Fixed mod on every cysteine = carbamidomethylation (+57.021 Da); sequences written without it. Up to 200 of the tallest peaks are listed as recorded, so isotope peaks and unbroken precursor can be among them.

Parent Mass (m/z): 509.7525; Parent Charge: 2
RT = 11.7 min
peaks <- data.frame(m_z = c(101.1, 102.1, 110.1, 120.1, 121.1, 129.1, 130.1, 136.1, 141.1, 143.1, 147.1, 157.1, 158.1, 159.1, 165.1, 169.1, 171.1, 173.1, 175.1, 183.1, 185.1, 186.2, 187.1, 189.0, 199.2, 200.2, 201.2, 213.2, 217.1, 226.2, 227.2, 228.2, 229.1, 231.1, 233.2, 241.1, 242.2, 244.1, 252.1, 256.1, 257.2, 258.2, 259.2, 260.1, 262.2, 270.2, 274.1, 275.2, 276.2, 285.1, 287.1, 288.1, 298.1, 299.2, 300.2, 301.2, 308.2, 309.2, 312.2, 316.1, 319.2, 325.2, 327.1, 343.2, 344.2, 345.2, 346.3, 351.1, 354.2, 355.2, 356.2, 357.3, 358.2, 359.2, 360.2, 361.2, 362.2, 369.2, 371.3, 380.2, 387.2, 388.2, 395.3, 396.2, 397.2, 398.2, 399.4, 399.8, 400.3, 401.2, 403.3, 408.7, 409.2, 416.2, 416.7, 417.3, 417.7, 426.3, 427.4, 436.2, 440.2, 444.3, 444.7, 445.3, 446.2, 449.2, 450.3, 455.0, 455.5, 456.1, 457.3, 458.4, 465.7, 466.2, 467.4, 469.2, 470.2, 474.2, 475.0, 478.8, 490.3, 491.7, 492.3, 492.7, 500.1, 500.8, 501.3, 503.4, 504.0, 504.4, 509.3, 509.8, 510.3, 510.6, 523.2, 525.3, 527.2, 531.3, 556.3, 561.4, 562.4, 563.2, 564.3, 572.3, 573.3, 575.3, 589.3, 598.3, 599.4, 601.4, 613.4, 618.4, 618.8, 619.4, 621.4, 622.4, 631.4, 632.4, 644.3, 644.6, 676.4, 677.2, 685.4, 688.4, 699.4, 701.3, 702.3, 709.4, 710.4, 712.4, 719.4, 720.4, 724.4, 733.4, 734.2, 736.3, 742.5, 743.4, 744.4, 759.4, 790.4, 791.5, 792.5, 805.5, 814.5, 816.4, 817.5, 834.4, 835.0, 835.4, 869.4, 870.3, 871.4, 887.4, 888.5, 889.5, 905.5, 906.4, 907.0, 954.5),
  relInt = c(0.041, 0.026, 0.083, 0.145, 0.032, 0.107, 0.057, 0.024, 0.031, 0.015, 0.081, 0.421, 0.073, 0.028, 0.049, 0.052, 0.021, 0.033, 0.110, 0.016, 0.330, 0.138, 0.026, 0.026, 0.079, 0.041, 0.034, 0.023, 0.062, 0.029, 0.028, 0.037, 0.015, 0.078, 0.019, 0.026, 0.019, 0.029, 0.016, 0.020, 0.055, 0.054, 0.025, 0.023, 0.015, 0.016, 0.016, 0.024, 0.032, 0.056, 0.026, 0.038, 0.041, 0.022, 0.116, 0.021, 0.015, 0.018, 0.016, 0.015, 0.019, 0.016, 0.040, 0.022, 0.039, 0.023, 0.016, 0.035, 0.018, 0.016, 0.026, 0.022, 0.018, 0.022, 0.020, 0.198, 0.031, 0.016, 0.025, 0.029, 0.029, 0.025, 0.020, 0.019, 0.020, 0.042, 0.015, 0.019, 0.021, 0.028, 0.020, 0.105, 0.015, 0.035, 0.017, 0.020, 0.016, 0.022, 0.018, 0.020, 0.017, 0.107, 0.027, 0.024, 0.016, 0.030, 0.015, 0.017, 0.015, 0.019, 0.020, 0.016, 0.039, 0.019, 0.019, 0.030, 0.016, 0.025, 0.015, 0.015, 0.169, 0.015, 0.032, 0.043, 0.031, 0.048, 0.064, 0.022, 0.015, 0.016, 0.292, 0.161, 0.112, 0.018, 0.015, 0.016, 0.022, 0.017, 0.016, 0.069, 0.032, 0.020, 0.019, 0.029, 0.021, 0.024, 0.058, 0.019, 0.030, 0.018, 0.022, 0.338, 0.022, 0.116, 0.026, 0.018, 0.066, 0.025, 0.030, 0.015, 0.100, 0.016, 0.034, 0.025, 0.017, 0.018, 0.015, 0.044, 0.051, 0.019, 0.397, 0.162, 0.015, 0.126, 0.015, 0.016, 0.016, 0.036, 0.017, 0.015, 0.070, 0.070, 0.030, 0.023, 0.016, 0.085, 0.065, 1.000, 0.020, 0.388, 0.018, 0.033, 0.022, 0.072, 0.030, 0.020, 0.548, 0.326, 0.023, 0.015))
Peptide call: IADTGAEWR
Confidence: confident
Other possibilities: n/a
Modified residues: none
Chemical formula: C44H67N13O15
Explained intensity: 43%
Protein: Transcription initiation factor IIB (tfb, A9A3F1)
Location: 54-62
Neutral mass: 1017.490 Da
Residues the ladder does not order: none
Marked peaks: 157.1 = a2 | 175.1 = y1 | 185.1 = b2 | 300.2 = b3 | 344.2 = y2-17 | 361.2 = y2 | 362.2 = y2 iso1 | 401.2 = b4 | 408.7 = y7-18(2+) | 444.3 = y8-18(2+) | 490.3 = y3 | 561.4 = y4 | 562.4 = y4 iso1 | 618.4 = y5 | 719.4 = y6 | 720.4 = y6 iso1 | 816.4 = y7-18 or a8 | 834.4 = y7 | 887.4 = y8-18 | 905.5 = y8 | 906.4 = y8 iso1

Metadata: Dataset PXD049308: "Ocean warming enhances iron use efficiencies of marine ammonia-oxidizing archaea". Organism(s): Nitrosopumilus maritimus SCM1. Recorded for this sample: strain: SCM1; material: whole cells; medium: trace metal clean medium with 1 mM ammonia. Proteins were digested with trypsin. MS used: Orbitrap Fusion. Fragment m/z values are accurate only to about 0.5.